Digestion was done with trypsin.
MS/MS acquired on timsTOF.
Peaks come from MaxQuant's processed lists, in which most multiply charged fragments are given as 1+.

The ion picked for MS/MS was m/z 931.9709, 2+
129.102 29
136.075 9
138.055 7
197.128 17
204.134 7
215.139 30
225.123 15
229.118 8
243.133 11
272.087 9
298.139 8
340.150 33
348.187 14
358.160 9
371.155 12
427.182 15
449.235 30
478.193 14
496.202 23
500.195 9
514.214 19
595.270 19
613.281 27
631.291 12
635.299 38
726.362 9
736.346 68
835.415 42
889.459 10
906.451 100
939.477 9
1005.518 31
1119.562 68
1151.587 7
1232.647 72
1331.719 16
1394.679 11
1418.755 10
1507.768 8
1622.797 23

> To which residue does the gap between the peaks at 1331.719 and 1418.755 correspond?
The gap comes to 87.036. The residue that fits is serine (S), residue mass 87.032.

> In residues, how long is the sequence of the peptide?
Number of residues: 19.

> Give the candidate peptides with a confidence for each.
EIDSSVLNVAVTGETGSGK (0.99)

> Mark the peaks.
ion	m/z
y1-H2O	129.102
y2	204.134
a2	215.139
b2-H2O	225.123
internal ID	229.118
b2	243.133
b3-H2O	340.150
y4	348.187
b3	358.160
b4-H2O	427.182
y5	449.235
b5-H2O	514.214
b6-H2O	613.281
b6	631.291
y7	635.299
b7-H2O	726.362
y8	736.346
y9	835.415
y10	906.451
b9-H2O	939.477
y11	1005.518
y12	1119.562
y13	1232.647
y14	1331.719
y15	1418.755